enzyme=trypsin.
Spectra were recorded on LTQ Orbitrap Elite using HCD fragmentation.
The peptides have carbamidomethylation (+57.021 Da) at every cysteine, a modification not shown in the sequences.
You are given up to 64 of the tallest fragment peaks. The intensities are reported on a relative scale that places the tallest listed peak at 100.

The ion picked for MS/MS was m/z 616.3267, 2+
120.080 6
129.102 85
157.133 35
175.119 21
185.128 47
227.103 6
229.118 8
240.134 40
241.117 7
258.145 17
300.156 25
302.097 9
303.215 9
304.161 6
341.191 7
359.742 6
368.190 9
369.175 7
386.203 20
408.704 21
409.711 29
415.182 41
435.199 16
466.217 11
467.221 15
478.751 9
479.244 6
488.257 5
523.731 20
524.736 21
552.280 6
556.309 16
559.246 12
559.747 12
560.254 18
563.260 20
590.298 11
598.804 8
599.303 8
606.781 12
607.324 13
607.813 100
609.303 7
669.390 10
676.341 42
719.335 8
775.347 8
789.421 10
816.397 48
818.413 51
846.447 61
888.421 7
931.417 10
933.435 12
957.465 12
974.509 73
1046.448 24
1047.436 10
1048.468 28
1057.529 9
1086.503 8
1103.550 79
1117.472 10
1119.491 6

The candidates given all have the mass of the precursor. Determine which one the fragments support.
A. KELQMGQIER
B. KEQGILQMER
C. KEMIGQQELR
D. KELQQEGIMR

B fits best. Matched fragment ions of the b and y series: 7 for A, 15 for B, 6 for C and 6 for D.

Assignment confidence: secure, 99%
Annotation: y1 (175.119); y2 (304.161); y3 (435.199); y4 (563.260); y5 (676.341); y6 (789.421); y7 (846.447); y8 (974.509); y9 (1103.550); y9++ (552.280); b2 (258.145); b3 (386.203); b5 (556.309); b6 (669.390); b9 (1057.529); y8-H2O++ (478.751); y8-NH3++ (479.244); b2-H2O (240.134); b2-NH3 (241.117); b3-H2O (368.190); b3-NH3 (369.175); precursor-H2O++ (607.324); precursor-NH3++ (607.813)